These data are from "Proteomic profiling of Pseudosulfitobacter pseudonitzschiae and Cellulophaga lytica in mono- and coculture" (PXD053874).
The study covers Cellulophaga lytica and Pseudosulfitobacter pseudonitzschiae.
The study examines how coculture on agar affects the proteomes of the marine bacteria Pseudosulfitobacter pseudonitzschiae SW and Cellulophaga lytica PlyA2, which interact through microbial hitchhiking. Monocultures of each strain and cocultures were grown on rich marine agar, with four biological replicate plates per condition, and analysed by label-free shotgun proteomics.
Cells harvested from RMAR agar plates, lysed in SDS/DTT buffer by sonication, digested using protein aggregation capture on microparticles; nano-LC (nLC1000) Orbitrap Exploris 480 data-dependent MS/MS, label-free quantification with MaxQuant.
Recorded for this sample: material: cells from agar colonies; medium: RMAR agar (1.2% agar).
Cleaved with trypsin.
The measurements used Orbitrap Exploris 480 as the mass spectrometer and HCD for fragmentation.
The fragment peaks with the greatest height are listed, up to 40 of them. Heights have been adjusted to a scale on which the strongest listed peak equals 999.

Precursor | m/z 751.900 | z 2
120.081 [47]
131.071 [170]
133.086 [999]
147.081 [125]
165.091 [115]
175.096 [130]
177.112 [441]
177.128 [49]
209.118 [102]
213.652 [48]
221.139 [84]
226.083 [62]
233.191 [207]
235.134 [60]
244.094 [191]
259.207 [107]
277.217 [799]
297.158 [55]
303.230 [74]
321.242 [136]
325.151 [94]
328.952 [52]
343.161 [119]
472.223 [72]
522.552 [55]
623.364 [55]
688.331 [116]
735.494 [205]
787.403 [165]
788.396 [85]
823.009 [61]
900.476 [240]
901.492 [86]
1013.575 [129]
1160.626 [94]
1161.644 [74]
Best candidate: ENVFLLVSSFYGK
Match confidence: firm, 99%
Elemental formula: C72H107N15O20; Calculated monoisotopic mass: 1501.7817 Da; Explained intensity: 23%; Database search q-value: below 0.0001; Taxon: Cellulophaga lytica; Observed mass: 1501.785 Da; Order not shown by the fragments: E1-N2, S8-K13
Labelled peaks: y6 (688.331), y7 (787.403), y8 (900.476), y9 (1013.575), y10 (1160.626), b2 (244.094), b3 (343.161), b2-H2O (226.083), b3-H2O (325.151), b4-H2O (472.223), imm F (120.081)